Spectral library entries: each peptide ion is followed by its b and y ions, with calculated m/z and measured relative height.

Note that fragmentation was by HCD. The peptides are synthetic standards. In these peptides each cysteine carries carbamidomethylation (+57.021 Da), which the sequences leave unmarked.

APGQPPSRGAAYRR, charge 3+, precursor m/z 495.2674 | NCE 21
	169.097 | 6 "b2"
	175.119 | 5 "y1"
	226.119 | 1 "b3"
	354.177 | 28 "b4"
	494.283 | 1 "y3"
	517.286 | 4 "y9++"
	565.812 | 100 "y10++"
	577.291 | 1 "b12++"
	629.842 | 4 "y11++"
	655.342 | 8 "b13++"
	658.353 | 33 "y12++"
	706.879 | 6 "y13++"

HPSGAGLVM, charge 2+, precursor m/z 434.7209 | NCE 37
	150.058 | 100 "y1"
	235.119 | 99 "b2"
	249.127 | 12 "y2"
	322.151 | 3 "b3"
	507.231 | 43 "b6"
	620.315 | 53 "b7"
	719.383 | 4 "b8"

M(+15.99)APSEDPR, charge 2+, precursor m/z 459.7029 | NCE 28
	175.119 | 3 "y1"
	219.080 | 25 "b2"
	272.172 | 100 "y2"
	316.133 | 2 "b3"
	350.667 | 13 "y6++"
	387.199 | 1 "y3"
	403.165 | 1 "b4"
	516.241 | 1 "y4"
	532.207 | 1 "b5"
	603.273 | 4 "y5"
	647.234 | 8 "b6"
	700.326 | 60 "y6"
	771.363 | 3 "y7"

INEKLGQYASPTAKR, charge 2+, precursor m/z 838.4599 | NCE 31
	175.119 | 34 "y1"
	228.134 | 38 "b2"
	303.214 | 7 "y2"
	357.177 | 42 "b3"
	374.251 | 5 "y3"
	475.299 | 2 "y4"
	485.272 | 27 "b4"
	539.786 | 2 "y10++"
	572.352 | 32 "y5"
	596.328 | 3 "y11++"
	598.356 | 50 "b5"
	655.377 | 10 "b6"
	659.383 | 33 "y6"
	660.375 | 45 "y12++"
	724.896 | 20 "y13++"
	730.421 | 38 "y7"
	781.918 | 22 "y14++"
	783.436 | 9 "b7"
	893.484 | 44 "y8"
	946.499 | 4 "b8"
	1017.536 | 4 "b9"
	1021.543 | 18 "y9"
	1078.564 | 100 "y10"
	1104.568 | 4 "b10"
	1191.648 | 57 "y11"
	1201.621 | 1 "b11"
	1319.743 | 6 "y12"
	1373.706 | 1 "b13"
	1448.786 | 3 "y13"
	1501.801 | 2 "b14"

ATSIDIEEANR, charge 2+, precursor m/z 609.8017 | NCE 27
	173.092 | 18 "b2"
	175.119 | 3 "y1"
	260.124 | 6 "b3"
	289.162 | 5 "y2"
	360.199 | 8 "y3"
	366.188 | 1 "y6++"
	373.208 | 3 "b4"
	423.701 | 1 "y7++"
	480.243 | 4 "y8++"
	488.235 | 8 "b5"
	489.242 | 19 "y4"
	523.759 | 4 "y9++"
	574.283 | 3 "y10++"
	618.284 | 51 "y5"
	730.362 | 1 "b7"
	731.368 | 32 "y6"
	846.395 | 100 "y7"
	859.404 | 1 "b8"
	959.479 | 19 "y8"
	1046.511 | 39 "y9"
	1147.559 | 1 "y10"

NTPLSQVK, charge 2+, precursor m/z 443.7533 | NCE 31
	147.113 | 7 "y1"
	216.098 | 27 "b2"
	246.181 | 3 "y2"
	336.208 | 58 "y6++"
	374.240 | 2 "y3"
	386.732 | 3 "y7++"
	426.235 | 17 "b4"
	461.272 | 32 "y4"
	574.356 | 24 "y5"
	671.409 | 100 "y6"
	772.456 | 1 "y7"

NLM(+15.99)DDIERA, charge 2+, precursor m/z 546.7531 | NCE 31
	228.134 | 18 "b2"
	246.156 | 13 "y2"
	375.199 | 13 "y3"
	433.190 | 9 "y7++"
	488.283 | 27 "y4"
	489.732 | 10 "y8++"
	603.310 | 34 "y5"
	718.337 | 100 "y6"
	847.350 | 4 "b7"
	865.372 | 85 "y7"
	978.456 | 3 "y8"

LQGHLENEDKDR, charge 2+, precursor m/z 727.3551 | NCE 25
	175.119 | 42 "y1"
	418.241 | 41 "y3"
	549.314 | 18 "b5"
	578.273 | 23 "y9++"
	606.784 | 100 "y10++"
	670.813 | 34 "y11++"
	678.357 | 27 "b6"
	776.353 | 18 "y6"
	905.396 | 23 "y7"
	1018.480 | 38 "y8"
	1036.469 | 22 "b9"
	1212.560 | 45 "y10"
	1279.591 | 22 "b11"

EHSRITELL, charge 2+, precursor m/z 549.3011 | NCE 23
	132.102 | 16 "y1"
	245.186 | 26 "y2"
	267.109 | 16 "b2"
	354.141 | 2 "b3"
	362.690 | 3 "b6++"
	374.229 | 3 "y3"
	427.212 | 45 "b7++"
	483.754 | 100 "b8++"
	484.780 | 10 "y8++"
	623.326 | 4 "b5"
	724.374 | 7 "b6"
	744.461 | 3 "y6"
	831.493 | 28 "y7"
	853.416 | 37 "b7"
	966.500 | 19 "b8"

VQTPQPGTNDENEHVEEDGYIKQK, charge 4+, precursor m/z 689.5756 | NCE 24
	147.113 | 2 "y1"
	228.134 | 75 "b2"
	275.171 | 2 "y2"
	329.182 | 55 "b3"
	368.721 | 6 "y6++"
	403.266 | 3 "y3"
	426.235 | 4 "b4"
	516.350 | 4 "y4"
	554.293 | 14 "b5"
	573.272 | 3 "y14+++"
	611.615 | 2 "y15+++"
	649.629 | 4 "y16+++"
	683.312 | 11 "y17+++"
	702.319 | 2 "y18+++"
	734.670 | 74 "y19+++"
	736.435 | 5 "y6"
	777.356 | 6 "y20+++"
	794.884 | 5 "y13++"
	809.707 | 94 "y21+++"
	843.389 | 100 "y22+++"
	851.462 | 2 "y7"
	859.405 | 7 "y14++"
	916.919 | 12 "y15++"
	973.940 | 12 "y16++"
	980.505 | 3 "y8"
	1024.464 | 8 "y17++"
	1052.974 | 5 "y18++"
	1101.501 | 64 "y19++"
	1109.547 | 5 "y9"
	1165.530 | 2 "y20++"
	1208.616 | 2 "y10"

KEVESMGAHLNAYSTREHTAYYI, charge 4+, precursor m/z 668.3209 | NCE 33
	132.102 | 54 "y1"
	258.145 | 10 "b2"
	295.165 | 100 "y2"
	357.213 | 13 "b3"
	485.227 | 49 "b9++"
	486.256 | 12 "b4"
	529.266 | 7 "y4"
	541.769 | 15 "b10++"
	573.288 | 5 "b5"
	598.790 | 20 "b11++"
	634.309 | 20 "b12++"
	635.304 | 14 "b17+++"
	680.990 | 44 "b18+++"
	699.999 | 35 "y18+++"
	714.673 | 40 "b19+++"
	715.840 | 6 "b13++"
	729.009 | 9 "y19+++"
	738.352 | 56 "b20+++"
	761.350 | 4 "b7"
	792.706 | 12 "b21+++"
	832.387 | 26 "b8"
	969.446 | 14 "b9"
	1020.981 | 5 "b18++"
	1107.024 | 8 "b20++"

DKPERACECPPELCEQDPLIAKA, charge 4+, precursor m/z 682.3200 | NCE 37
	218.150 | 58 "y2"
	244.129 | 23 "b2"
	289.187 | 65 "y3"
	306.708 | 17 "y6++"
	341.182 | 10 "b3"
	382.827 | 6 "b9+++"
	402.271 | 30 "y4"
	415.178 | 3 "b10+++"
	429.200 | 3 "b7++"
	490.543 | 4 "b12+++"
	493.722 | 13 "b8++"
	515.355 | 8 "y5"
	528.238 | 24 "b13+++"
	572.787 | 4 "y10++"
	573.737 | 100 "b9++"
	612.408 | 83 "y6"
	622.263 | 44 "b10++"
	626.326 | 6 "b5"
	670.790 | 20 "b11++"
	697.363 | 4 "b6"
	727.435 | 20 "y7"
	735.311 | 65 "b12++"
	790.903 | 5 "y14++"
	791.853 | 25 "b13++"
	871.868 | 4 "b14++"
	936.390 | 5 "b15++"
	984.536 | 14 "y9"
	986.436 | 14 "b8"
	1144.567 | 7 "y10"
	1146.467 | 20 "b9"

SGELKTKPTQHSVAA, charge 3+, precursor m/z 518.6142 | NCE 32
	145.061 | 18 "b2"
	161.092 | 72 "y2"
	258.145 | 1 "b5++"
	260.160 | 3 "y3"
	274.103 | 40 "b3"
	347.193 | 1 "y4"
	372.716 | 3 "b7++"
	387.187 | 13 "b4"
	405.709 | 5 "y8++"
	421.243 | 2 "b8++"
	484.251 | 2 "y5"
	515.282 | 4 "b5"
	520.280 | 1 "y10++"
	535.796 | 3 "b10++"
	584.328 | 4 "y11++"
	604.325 | 57 "b11++"
	612.310 | 1 "y6"
	616.330 | 15 "b6"
	640.870 | 6 "y12++"
	647.841 | 100 "b12++"
	697.375 | 44 "b13++"
	705.391 | 3 "y13++"
	713.358 | 1 "y7"
	732.894 | 21 "b14++"
	733.902 | 6 "y14++"
	744.425 | 5 "b7"
	810.410 | 5 "y8"
	1039.553 | 1 "y10"
	1070.584 | 1 "b10"